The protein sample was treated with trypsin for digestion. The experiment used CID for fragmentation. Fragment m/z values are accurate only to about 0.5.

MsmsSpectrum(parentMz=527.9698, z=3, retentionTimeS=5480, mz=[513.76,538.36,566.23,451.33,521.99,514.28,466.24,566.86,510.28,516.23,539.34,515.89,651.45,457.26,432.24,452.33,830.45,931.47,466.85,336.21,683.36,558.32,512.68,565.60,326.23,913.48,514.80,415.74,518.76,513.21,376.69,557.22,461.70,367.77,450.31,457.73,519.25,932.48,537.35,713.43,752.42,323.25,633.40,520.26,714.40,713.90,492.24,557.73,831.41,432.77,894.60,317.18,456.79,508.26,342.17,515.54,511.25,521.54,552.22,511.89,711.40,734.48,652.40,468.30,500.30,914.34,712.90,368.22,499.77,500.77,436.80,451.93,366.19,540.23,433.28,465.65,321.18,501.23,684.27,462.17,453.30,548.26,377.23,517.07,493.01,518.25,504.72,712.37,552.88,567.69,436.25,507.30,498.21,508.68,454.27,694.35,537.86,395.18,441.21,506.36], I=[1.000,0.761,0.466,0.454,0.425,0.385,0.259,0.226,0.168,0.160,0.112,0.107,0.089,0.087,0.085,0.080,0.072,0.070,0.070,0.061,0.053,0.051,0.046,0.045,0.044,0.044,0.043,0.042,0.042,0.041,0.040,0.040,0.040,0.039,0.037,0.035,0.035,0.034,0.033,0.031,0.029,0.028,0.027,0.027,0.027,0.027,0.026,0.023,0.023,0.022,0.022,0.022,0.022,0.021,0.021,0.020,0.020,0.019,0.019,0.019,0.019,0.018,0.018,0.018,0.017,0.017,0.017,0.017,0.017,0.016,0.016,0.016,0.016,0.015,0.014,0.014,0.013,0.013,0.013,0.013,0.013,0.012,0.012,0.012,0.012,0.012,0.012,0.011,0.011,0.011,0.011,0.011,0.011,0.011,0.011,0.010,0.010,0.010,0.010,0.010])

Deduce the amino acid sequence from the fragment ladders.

Given a precursor m/z of 527.9698 and a charge of 3+, the neutral mass equals 1580.888 Da.

The y series goes from the C-terminus, and its starting value is water plus a proton (19.018):
y1 451.33: +432.31 = K(+304.21)
y2 538.36: +87.03 = S
y3 651.45: +113.09 = L/I
y4 752.42: +100.97 = T
Intact peptide (MH+) less the final y ion: 829.47 = a stretch of undetermined residues

Reading the b ions from the N-terminus, with a proton (1.007) as the start:
b(n) 683.36: +682.35 = a stretch of undetermined residues
b(n) 830.45: +147.09 = F
b(n) 931.47: +101.02 = T
The gap from the last b ion to the whole peptide (MH+, less water) is 632.41, which corresponds to a stretch of undetermined residues

Result: {682.35}FTLSK[+304.2071], incomplete where a mass is shown. Leu and Ile weigh the same, so both are written L.

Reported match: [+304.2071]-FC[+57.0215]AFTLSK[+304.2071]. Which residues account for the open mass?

[+304.2071]-FC[+57.0215]A accounts for the 682.35 gap (calc. 682.343).
The peptide's calculated mass is 1580.888 Da.

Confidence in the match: 0.99
Fragment matches:
415.74  b4(2+)
450.31  y5(2+)
451.33  y1
457.26  b5-H2O(2+)
466.24  b5(2+)
513.76  b6-H2O(2+)
521.99  precursor-H2O(3+)
538.36  y2
539.34  y2 isotope
566.23  b7(2+) or y7(2+)
633.40  y3-H2O
651.45  y3
652.40  y3 isotope
683.36  b3
684.27  b3 isotope
752.42  y4
830.45  b4
831.41  b4 isotope
913.48  b5-H2O
914.34  b5-H2O isotope
931.47  b5
932.48  b5 isotope